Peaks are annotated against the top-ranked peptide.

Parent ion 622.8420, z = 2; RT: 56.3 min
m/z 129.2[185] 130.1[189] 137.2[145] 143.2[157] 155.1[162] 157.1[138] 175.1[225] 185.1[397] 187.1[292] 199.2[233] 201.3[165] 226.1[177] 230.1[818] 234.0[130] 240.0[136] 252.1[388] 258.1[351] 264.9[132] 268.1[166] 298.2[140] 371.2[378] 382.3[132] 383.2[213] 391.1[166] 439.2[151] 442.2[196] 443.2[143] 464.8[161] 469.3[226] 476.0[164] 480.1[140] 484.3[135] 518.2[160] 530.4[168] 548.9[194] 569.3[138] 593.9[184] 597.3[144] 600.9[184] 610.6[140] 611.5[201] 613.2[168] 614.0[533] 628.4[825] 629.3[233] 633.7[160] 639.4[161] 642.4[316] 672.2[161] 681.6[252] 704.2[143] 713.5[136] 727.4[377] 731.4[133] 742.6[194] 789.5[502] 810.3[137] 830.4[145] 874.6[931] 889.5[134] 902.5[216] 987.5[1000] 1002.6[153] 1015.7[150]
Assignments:
  230.1 b2
  614.0 prec-H2O^2+
  789.5 y7
  252.1 y2
  642.4 y6
  902.5 y8
  383.2 y3
  155.1 y1
  439.2 b4-NH3
  1015.7 y9
  137.2 y1-H2O
  484.3 y4
Best hit: QTLLFSATMPK[+8.0142]
Est. probability: 99%
Modifications: a heavy SILAC label on K11
Formula: C50[13C]6H93N11[15N]2O16S
Precursor mass error: -2.5 ppm
Matched intensity: 24%
Cleavages seen: 8 of 10
Protein match: Probable ATP-dependent RNA helicase DDX41 (DDX41, Q9UJV9)
Location: 370-380
Observed mass: 1243.669 Da
Order not fixed by the main ion series: Q1-T2, S6-A7

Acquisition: The sample was taken from Homo sapiens. Sample details: strain: HEK293 Flp-In T-REx; material: whole cell lysate; medium: SILAC DMEM high glucose with 10% dialyzed FBS; time: 72 h after siRNA transfection; silac mix: TRABD siRNA versus non-targeting siRNA. The protease used was trypsin. For these measurements the instrument was Orbitrap Ascend and fragmentation was done by HCD. Fragment m/z values are accurate only to about 0.5.